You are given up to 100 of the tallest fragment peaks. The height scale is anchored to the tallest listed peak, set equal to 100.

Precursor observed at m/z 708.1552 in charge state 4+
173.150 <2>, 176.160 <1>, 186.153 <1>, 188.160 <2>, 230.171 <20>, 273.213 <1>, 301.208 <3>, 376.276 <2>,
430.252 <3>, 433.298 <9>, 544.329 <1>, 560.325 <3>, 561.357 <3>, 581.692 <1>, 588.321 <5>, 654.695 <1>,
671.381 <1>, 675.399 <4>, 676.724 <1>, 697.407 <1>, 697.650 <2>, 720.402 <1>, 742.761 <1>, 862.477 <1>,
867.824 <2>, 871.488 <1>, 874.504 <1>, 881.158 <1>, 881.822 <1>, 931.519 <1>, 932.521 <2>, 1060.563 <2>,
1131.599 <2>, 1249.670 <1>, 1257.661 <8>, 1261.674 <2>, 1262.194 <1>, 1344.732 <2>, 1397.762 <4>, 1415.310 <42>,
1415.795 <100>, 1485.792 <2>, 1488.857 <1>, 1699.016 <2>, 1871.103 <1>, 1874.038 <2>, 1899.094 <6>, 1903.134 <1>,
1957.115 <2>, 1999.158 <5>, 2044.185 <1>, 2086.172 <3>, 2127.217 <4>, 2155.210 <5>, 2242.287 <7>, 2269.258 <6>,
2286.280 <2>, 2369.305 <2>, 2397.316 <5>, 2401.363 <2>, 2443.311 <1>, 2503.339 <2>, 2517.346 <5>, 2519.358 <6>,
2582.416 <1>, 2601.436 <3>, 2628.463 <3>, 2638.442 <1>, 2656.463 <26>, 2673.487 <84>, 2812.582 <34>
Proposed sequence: (+229.16)-AEGTPNQGK(+229.16)K(+229.16)AEGAQNQGK(+229.16) 99%
Molecular formula: C109[13C]16H209N31[15N]4O38
Calculated mass: 2828.5916 Da
Error: +0.0 ppm
Explained intensity: 30%
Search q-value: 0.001
Organism: Homo sapiens
Observed mass: 2828.592 Da
Order not fixed by the main ion series: G3-T4, P5-Q7, G8-K9, A14-Q15
Marked peaks:
376.276: y1
433.298: y2
561.357: y3
675.399: y4
874.504: y6
931.519: y7
1060.563: y8
1131.599: y9
1488.857: y10
1903.134: y12
2242.287: y15
301.208: b1
430.252: b2
588.321: b4
671.381: b9^2
1699.016: b10
1899.094: b12
2155.210: b15
2269.258: b16
2397.316: b17
544.329: y3-17
2127.217: y14-18
273.213: a1
560.325: a4
1871.103: a12
1415.310: parent^2
230.171: tag ion

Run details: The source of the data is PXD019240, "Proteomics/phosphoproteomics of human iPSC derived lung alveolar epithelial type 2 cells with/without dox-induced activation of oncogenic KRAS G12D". Species: Homo sapiens. Recorded for this sample: strain: iPSC line with NKX2-1 GFP and SFTPC tdTomato reporters; material: iPSC-derived alveolar epithelial type 2 cells; genotype: doxycycline-inducible KRAS G12D in AAVS1; extract: whole proteome; tmt mix: doxycycline vs vehicle. Digestion of the proteins employed trypsin. Spectra from Q Exactive HF-X. The peak lists were processed by MaxQuant, which moves fragments of known charge to their 1+ m/z.